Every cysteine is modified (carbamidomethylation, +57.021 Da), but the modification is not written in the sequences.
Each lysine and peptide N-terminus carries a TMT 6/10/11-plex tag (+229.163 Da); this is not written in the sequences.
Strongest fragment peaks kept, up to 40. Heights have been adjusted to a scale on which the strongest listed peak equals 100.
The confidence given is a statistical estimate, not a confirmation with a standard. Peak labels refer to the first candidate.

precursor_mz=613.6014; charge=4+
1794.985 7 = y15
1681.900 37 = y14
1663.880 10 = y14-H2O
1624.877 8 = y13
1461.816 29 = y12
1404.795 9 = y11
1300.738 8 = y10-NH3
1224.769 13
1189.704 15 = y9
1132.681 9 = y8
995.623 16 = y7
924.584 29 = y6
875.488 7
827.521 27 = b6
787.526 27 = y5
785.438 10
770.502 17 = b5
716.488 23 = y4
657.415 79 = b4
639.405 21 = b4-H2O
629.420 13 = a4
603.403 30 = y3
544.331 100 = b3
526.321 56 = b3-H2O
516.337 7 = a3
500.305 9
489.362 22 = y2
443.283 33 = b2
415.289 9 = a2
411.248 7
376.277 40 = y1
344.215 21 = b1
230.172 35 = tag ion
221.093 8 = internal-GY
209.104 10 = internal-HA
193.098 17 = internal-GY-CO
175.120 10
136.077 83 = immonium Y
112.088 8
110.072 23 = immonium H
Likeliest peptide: NVTIIGYGSQGHAHALNLK, probability 99%
Mods: only the fixed ones
Calculated mass: 2450.3800 Da
Precursor mass error: -1.4 ppm
Explained intensity: 93%
Bond coverage: 17 of 18
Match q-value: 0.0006
From protein: Ketol-acid reductoisomerase (NADP(+)) (ilvC, Q0KCU2)
Protein positions: 18-36
Taxon: Cupriavidus necator

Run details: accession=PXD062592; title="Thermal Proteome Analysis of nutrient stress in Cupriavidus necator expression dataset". In terms of species, the sample is from Cupriavidus necator H16. Proteins were subjected to digestion with trypsin. Recorded on Q Exactive. The software merged each recognised isotope cluster into one peak at charge 1.